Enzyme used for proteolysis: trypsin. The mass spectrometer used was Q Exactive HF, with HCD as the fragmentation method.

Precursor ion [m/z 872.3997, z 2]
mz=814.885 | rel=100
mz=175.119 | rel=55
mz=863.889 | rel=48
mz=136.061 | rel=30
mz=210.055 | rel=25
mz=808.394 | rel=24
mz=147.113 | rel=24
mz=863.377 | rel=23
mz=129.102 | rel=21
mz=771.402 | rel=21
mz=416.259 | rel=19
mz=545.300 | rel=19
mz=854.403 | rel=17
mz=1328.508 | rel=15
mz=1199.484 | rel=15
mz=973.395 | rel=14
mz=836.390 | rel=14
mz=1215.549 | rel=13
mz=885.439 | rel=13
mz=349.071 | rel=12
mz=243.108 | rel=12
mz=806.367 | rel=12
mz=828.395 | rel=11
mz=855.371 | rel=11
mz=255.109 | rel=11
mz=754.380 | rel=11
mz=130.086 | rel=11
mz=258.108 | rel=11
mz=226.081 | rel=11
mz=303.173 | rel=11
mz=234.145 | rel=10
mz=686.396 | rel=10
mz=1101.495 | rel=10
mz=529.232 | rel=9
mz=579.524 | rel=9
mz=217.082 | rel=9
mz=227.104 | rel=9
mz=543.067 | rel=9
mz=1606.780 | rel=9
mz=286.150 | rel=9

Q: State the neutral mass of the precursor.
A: From (m/z − 1.00728) × 2 we get 1742.785 Da.

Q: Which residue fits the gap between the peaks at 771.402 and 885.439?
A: The gap is 114.037, which matches asparagine (N), residue mass 114.043.

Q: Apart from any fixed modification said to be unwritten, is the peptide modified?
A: No, none to report.

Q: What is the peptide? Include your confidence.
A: DRQENSENPEELQR 99%

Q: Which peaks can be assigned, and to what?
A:
- 175.12: y1+
- 303.17: y2+
- 416.26: y3+
- 545.30: y4+
- 771.40: y6+
- 885.44: y7+
- 1101.50: y9+
- 1215.55: y10+
- 814.89: y13++
- 529.23: b4+
- 973.40: b8+
- 1199.48: b10+
- 1328.51: b11+
- 286.15: y2-NH3+
- 754.38: y6-NH3+
- 806.37: y13-NH3++
- 255.11: b2-NH3+
- 863.38: prec-H2O++
- 863.89: prec-NH3++
- 217.08: internal-SE
- 258.11: internal-QE

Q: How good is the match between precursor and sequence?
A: Against the calculated m/z of 872.3983, the error is +1.6 ppm.